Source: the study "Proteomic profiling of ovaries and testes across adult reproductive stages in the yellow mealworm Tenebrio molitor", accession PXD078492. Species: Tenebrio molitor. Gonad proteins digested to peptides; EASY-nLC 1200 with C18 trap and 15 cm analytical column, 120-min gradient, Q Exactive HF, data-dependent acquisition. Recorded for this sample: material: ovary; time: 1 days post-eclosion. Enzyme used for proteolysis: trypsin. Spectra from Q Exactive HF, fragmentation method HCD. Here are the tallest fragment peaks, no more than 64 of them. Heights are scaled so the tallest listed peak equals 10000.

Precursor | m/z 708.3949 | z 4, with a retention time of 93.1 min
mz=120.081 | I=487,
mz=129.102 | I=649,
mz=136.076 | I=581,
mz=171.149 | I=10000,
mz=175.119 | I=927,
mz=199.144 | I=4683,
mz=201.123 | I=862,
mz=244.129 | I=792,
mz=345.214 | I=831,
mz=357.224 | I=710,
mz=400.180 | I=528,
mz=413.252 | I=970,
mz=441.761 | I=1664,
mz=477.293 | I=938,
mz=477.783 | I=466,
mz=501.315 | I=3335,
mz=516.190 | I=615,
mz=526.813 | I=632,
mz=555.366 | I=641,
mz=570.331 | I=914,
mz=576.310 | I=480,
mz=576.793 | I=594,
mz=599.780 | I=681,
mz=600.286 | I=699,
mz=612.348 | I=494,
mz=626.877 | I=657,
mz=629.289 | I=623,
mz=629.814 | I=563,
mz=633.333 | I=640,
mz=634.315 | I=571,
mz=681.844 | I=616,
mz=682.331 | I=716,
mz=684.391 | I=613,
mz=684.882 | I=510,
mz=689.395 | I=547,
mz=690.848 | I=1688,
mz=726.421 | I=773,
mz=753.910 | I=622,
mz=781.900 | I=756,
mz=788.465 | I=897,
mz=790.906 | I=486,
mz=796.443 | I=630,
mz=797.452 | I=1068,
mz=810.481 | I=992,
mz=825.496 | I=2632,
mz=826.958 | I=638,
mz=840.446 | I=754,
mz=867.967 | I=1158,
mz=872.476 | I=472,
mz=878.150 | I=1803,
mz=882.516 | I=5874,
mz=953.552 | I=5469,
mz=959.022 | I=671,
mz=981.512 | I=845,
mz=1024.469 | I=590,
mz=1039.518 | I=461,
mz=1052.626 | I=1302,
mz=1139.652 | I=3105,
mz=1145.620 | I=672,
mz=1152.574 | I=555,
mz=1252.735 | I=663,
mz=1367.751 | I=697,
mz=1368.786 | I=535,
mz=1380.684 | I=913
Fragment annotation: a2 = 171.15, y1 = 175.12, b2 = 199.14, internal IS = 201.12, internal ISR = 357.22, internal GNLD = 400.18, y7^2+ = 413.25, y8^2+ = 441.76, y4 = 501.32, y10^2+ = 526.81, b5 = 555.37, y11^2+ = 570.33, y12^2+ = 626.88, y13^2+ = 684.39, b8 = 810.48, y7 = 825.50, y25^3+ = 840.45, y26^3+ = 878.15, y8 = 882.52, y9 = 953.55, y10 = 1052.63, y11 = 1139.65, y12 = 1252.74, y13 = 1367.75
Sequences that fit: {"VVISRPTGPSGQGNLDISVAGPNIPTKR": "90%"}
Modified residues: none | Formula: C122H208N38O39 | Measured neutral mass: 2829.550 Da | Stretches of unproven order: S4-R5, P6-G8, P9-L15, P22-I24, P25-K27